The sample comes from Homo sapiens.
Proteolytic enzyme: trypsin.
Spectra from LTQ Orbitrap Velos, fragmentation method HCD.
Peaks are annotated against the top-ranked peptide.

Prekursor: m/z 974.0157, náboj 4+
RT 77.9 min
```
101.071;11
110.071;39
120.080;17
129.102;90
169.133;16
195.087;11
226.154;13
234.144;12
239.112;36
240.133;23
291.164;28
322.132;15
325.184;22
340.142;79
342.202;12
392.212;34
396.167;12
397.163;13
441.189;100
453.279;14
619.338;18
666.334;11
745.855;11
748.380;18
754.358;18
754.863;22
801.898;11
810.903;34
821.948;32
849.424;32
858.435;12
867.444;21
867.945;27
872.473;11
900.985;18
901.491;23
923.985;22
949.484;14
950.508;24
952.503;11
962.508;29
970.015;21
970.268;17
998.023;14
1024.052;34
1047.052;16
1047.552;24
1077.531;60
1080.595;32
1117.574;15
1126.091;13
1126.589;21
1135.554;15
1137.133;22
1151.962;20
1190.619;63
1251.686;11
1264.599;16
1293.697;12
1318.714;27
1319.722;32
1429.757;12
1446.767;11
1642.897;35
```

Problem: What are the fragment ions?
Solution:
234.14: y2
291.16: y3
392.21: y4
619.34: y6
748.38: y7
849.42: y8
962.51: y9
1077.53: y10
1190.62: y11
1318.71: y12
1446.77: y13
1642.90: y15
821.95: y15²⁺
872.47: y16²⁺
900.99: y17²⁺
950.51: y18²⁺
1024.05: y19²⁺
1080.60: y20²⁺
1137.13: y21²⁺
340.14: b3
441.19: b4
666.33: b6
949.48: b9
1135.55: b11
1264.60: b12
754.36: b14²⁺
810.90: b15²⁺
867.44: b16²⁺
923.99: b17²⁺
1047.05: b19²⁺
1126.09: b21²⁺
129.10: y1-H2O
1429.76: y13-NH3
322.13: b3-H2O
801.90: b15-H2O²⁺
858.44: b16-H2O²⁺
226.15: internal PK
239.11: internal HT
325.18: internal PVQ
342.20: internal DII
453.28: internal PVQK
101.07: immonium Q
110.07: immonium H
120.08: immonium F
754.86: b14²⁺ iso1
867.95: b16²⁺ iso1
901.49: y17²⁺ iso1
1047.55: b19²⁺ iso1
1126.59: b21²⁺ iso1
1319.72: y12 iso1

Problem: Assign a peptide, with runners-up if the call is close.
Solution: AMHTPKPSVGEEKDIIIFVGTPVQKLDLTENLTGSK - very high, 99%

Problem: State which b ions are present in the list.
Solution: b3, b4, b6, b9, b11, b12, b14, b15, b16, b17, b19 and b21.

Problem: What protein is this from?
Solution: Proliferation marker protein Ki-67 (MKI67, P46013), residues 1295 to 1330.

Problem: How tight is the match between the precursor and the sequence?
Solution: Using the theoretical m/z of 974.0237, one obtains an error of -8.2 ppm.